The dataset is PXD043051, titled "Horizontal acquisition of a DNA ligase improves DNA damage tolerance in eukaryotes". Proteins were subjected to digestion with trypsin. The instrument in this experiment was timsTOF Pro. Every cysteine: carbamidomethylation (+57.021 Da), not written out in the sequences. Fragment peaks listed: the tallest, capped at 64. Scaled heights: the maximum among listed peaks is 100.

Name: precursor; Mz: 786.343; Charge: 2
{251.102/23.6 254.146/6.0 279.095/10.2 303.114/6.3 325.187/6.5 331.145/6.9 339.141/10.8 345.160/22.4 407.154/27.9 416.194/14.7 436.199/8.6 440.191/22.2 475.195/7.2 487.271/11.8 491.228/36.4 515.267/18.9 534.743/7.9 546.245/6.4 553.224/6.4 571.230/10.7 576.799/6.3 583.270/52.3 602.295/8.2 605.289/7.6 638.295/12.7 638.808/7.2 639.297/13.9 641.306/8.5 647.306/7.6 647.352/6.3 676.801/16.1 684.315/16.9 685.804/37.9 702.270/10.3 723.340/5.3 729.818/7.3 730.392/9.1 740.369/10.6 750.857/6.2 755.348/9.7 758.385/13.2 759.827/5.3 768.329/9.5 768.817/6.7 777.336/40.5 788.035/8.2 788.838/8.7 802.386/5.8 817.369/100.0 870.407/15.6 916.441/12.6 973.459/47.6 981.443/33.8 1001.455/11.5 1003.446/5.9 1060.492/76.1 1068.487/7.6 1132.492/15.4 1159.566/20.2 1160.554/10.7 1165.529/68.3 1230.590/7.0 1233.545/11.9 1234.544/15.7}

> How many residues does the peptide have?
13 residues.

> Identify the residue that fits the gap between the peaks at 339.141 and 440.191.
The gap comes to 101.050. The residue that fits is threonine (T), residue mass 101.048.

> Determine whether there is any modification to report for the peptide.
No, none to report.

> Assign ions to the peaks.
m/z 723.340: y6
m/z 870.407: y7
m/z 1001.455: y8
m/z 1132.492: y9
m/z 1233.545: y10
m/z 685.804: y11^2
m/z 339.141: b3
m/z 440.191: b4
m/z 571.230: b5
m/z 702.270: b6
m/z 676.801: y11-H2O^2
m/z 553.224: b5-H2O
m/z 777.336: parent-H2O^2
m/z 1234.544: y10 iso1

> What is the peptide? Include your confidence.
{"NSHTMMFNFETGR": "99%"}

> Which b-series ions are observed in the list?
b3, b4, b5 and b6.

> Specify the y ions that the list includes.
y6, y7, y8, y9, y10 and y11.

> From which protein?
Exosome complex component RRP45 (JYZ213_LOCUS10755, A0A813ZXZ8, Adineta steineri), residues 563 to 575 (not unique: other genes encoding it, 6).

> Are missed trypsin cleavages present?
It has none.